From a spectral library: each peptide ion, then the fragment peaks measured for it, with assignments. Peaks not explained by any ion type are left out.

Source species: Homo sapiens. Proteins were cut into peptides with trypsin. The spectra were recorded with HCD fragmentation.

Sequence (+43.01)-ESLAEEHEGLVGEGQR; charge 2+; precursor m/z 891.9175
145.061 4 a1
173.056 17 b1
173.129 5 internal SL-CO
175.119 23 y1
185.129 4 internal LA
201.087 9 internal AE
201.124 5 internal SL
239.114 4 internal EH-CO
242.077 22 b2-H2O
249.099 5 internal EH-H2O
259.092 5 internal EE
260.088 48 b2
267.109 13 internal EH
303.178 5 y2
330.130 7 internal AEE
343.174 3 y3-NH3
345.176 12 a3
355.161 41 b3-H2O
360.199 35 y3
373.172 44 b3
378.142 4 internal EEH-H2O
396.152 7 internal EEH
401.202 7 internal SLAE
444.208 32 b4
453.174 3 internal EHEG
467.190 4 internal AEEH
489.242 10 y4
529.236 5 y5-NH3
541.273 36 y10^2
546.263 58 y5
573.252 8 b5
596.788 8 y11-H2O^2
605.793 10 y11^2
645.331 32 y6
661.306 6 y12-H2O^2
670.315 12 y12^2
696.829 5 y13-H2O^2
705.835 23 y13^2
758.415 16 y7
762.374 9 y14^2
796.348 8 b15-NH3^2
805.892 20 y15^2
815.437 100 y8
839.354 10 b7
882.908 5 prec-H2O^2
883.404 18 prec-NH3^2
926.469 7 y9-H2O
927.461 6 y9-NH3
944.479 80 y9
968.396 9 b8
1025.416 8 b9
1064.517 5 y10-NH3
1081.538 71 y10
1138.502 6 b10
1192.575 8 y11-H2O
1210.581 44 y11
1237.562 5 b11
1321.614 5 y12-H2O
1339.621 44 y12
1392.652 4 y13-H2O
1410.659 52 y13
1523.750 5 y14
Confidence in the match: 99%

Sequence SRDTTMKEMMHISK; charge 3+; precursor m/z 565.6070
110.071 30 immonium H
129.102 100 y1-H2O
130.086 17 y1-NH3
147.113 29 y1
216.134 15 y2-H2O
234.144 59 y2
347.229 16 y3
359.166 6 b3
400.148 6 internal MMH
429.203 5 y7-H2O^2
466.216 18 b8-H2O^2
475.225 28 b8^2
484.287 15 y4
540.741 13 b9^2
543.249 5 b5-H2O
559.605 19 prec-H2O^3
561.262 37 b5
606.264 16 b10^2
615.328 21 y5
664.306 28 a6
674.792 56 b11^2
692.300 53 b6
722.329 13 b12-H2O^2
731.333 35 b12^2
746.370 37 y6
774.859 7 b13^2
820.393 14 b7
857.392 6 y7-H2O
858.402 6 y7-H2O isotope
875.410 37 y7
1003.513 18 y8
Confidence in the match: 99%